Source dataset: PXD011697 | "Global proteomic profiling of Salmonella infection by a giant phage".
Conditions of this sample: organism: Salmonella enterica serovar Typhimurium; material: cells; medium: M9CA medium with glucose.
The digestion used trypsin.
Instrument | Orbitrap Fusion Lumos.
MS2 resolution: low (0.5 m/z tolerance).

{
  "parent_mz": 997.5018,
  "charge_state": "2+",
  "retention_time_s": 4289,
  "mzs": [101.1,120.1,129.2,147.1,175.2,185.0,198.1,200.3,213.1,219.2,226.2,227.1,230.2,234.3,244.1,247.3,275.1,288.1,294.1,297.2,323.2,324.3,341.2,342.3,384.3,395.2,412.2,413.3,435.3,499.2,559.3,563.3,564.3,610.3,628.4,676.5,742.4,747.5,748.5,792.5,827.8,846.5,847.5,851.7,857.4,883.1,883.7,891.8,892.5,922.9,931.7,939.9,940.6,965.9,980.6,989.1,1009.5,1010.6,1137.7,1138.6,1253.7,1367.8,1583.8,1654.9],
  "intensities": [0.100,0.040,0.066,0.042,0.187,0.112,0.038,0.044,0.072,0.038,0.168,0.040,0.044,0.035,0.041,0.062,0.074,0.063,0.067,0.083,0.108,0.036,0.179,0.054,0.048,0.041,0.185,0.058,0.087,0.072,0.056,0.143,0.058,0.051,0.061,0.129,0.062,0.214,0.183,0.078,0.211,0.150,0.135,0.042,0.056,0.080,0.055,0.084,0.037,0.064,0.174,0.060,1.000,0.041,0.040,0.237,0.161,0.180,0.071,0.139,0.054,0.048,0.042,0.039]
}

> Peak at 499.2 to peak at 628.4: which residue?
The gap equals 129.2 and corresponds to glutamate (E), which has a residue mass of 129.0.

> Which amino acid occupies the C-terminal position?
Arginine, i.e. R.

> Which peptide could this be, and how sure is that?
DPQASENDKYVALQFLR
Probability correct: 99%

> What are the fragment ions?
175.2 y_1 +R, 288.1 y_2 +L, 435.3 y_3 +F, 563.3 y_4 +Q, 676.5 y_5 +L, 747.5 y_6 +A, 846.5 y_7 +V, 1009.5 y_8 +Y, 1137.7 y_9 +K, 827.8 y_14^2, 891.8 y_15^2 +Q, 939.9 y_16^2 +P, 213.1 b_2 +DP, 341.2 b_3 +Q, 412.2 b_4 +A, 499.2 b_5 +S, 628.4 b_6 +E, 742.4 b_7 +N, 857.4 b_8 +D, 323.2 b_3-H2O, 395.2 b_4-NH3, 610.3 b_6-H2O, 185.0 a_2, 384.3 a_4, 120.1 imm(F), 413.3 b_4 iso1, 564.3 y_4 iso1

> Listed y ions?
y1, y2, y3, y4, y5, y6, y7, y8, y9, y14, y15 and y16.

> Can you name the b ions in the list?
b2, b3, b4, b5, b6, b7 and b8.